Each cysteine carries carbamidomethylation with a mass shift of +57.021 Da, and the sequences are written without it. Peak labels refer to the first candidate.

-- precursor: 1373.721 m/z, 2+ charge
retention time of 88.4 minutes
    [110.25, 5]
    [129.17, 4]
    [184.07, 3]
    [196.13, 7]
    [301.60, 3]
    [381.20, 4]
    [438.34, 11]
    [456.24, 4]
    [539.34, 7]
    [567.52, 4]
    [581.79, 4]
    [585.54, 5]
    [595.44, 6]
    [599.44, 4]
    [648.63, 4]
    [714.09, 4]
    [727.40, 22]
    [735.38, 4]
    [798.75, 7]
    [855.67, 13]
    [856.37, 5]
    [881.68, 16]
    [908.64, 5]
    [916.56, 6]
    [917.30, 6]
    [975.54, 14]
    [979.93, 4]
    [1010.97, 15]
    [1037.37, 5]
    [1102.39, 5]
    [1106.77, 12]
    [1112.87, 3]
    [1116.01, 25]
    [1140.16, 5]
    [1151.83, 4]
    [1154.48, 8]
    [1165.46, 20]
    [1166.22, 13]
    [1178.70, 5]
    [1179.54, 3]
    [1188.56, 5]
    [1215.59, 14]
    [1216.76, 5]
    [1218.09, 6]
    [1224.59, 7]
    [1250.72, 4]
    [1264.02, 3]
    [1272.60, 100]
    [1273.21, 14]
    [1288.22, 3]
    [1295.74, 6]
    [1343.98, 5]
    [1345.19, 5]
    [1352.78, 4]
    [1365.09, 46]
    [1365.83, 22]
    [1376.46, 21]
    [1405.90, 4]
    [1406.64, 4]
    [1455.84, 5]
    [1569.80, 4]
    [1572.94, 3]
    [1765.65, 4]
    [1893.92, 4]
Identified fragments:
y7	727.40
y8	798.75
y9	855.67
y12	1178.70
y14	1405.90
b3	381.20
b6	735.38
b19(2+)	1010.97
b21(2+)	1116.01
b22(2+)	1165.46
b24(2+)	1272.60
y1-H2O	129.17
b21-H2O(2+)	1106.77
parent-H2O(2+)	1365.09
imm H	110.25
y12 isotope	1179.54
Best hit: (pyro)-QLRPAWTFSTGLLNGHEGAPLVVDGK - probable
Molecular formula: C125H192N34O36
Matched intensity: 48%
Bonds covered: 10 of 25
Observed mass: 2745.427 Da

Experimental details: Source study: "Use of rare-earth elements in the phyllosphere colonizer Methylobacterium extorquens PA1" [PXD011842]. The sample was sourced from Methylorubrum extorquens PA1. Sample details: strain: PA1; material: bacterial cells. Cleaved with trypsin. Spectra from Orbitrap Fusion, fragmentation method HCD. The fragment scans are low resolution (about ±0.5 m/z).